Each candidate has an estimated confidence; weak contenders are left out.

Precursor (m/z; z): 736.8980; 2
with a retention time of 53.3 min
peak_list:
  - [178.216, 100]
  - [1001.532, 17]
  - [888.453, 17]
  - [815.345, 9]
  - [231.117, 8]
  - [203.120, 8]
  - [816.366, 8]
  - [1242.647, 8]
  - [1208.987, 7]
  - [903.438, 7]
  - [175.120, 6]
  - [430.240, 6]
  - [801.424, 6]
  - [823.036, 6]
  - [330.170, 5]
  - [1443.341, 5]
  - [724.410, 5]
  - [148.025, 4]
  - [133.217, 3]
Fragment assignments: 175.120 y1+, 203.120 a2+, 231.117 b2+, 430.240 y4+, 801.424 y6+, 888.453 y7+, 1001.532 y8+
Sequences that fit:
1. MVLQLSK(gg)EPSAR: confident
Molecular formula: C62H109N19O20S; Calculated mass: 1471.7817 Da; Explained intensity: 29%; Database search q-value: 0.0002; Species: Homo sapiens; Residues the ladder does not order: M1-V2, L3-Q4, K7-E8, P9-A11

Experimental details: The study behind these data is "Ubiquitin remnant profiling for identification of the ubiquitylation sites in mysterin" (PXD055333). The specimen is from Homo sapiens. Recorded for this sample: strain: HEK293T; material: cells; genotype: mysterin RZ finger mutant (H4509A) overexpression; extract: K-ε-GG ubiquitin remnant peptide enrichment. Peptides were produced with trypsin as the protease. The fragmentation method was HCD, and the measurements were made on Orbitrap Fusion Lumos.